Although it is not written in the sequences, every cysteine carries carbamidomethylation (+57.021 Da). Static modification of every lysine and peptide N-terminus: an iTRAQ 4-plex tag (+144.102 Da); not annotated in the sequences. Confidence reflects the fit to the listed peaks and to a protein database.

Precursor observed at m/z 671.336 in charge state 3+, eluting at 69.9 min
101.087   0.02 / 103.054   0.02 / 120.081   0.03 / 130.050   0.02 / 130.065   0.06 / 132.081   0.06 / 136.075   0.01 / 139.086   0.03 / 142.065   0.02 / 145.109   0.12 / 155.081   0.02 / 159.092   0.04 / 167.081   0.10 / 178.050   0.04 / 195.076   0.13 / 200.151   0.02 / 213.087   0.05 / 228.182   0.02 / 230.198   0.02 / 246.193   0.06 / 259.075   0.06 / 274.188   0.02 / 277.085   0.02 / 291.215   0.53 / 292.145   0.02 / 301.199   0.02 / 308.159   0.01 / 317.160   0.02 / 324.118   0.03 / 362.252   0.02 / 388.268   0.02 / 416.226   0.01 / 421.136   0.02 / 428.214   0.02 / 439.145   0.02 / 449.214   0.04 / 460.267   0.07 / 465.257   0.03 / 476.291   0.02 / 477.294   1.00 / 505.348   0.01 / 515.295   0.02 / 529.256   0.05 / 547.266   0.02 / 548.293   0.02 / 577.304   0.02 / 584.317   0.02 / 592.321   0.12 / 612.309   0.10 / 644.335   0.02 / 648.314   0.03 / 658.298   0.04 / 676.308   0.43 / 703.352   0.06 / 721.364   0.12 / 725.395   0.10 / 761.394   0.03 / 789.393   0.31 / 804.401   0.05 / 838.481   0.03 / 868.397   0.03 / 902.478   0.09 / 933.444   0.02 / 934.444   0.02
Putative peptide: M(ox)GPTELLIEM(ox)EDWK [99%]
Mods: oxidation on M1 and oxidation on M10
Elemental formula: C83[13C]6H142N18[15N]2O28S2
Theoretical neutral mass: 2010.9886 Da
Intensity explained: 76%
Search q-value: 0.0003
From protein: Fibrinogen beta chain (FGB, P02675)
Residues: 335-348
Peak labels: 145.109 tag ion, 155.081 int GP, 159.092 immonium W, 259.075 int EM(ox)-H2O, 274.188 y1-NH3+, 277.085 int EM(ox), 291.215 y1+, 292.145 b1+, 460.267 y2-NH3+, 477.294 y2+, 529.256 b4-H2O+, 547.266 b4+, 592.321 y3+, 612.309 y8++, 648.314 a5+, 658.298 b5-H2O+, 676.308 b5+, 703.352 y4-H2O+, 721.364 y4+, 725.395 b6-CH4SO+, 761.394 a6+, 789.393 b6+, 804.401 y5-CH4SO+, 838.481 b7-CH4SO+, 868.397 y5+, 902.478 b7+, 933.444 y6-CH4SO+, 934.444 y6-CH4SO+ 13C

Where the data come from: Sample from Homo sapiens. The sample: material: brain vessel tissue; groups in itraq mix: control and three intracranial aneurysm subgroups (pooled). enzyme=trypsin. Mass spectrometer LTQ Orbitrap, fragmentation HCD.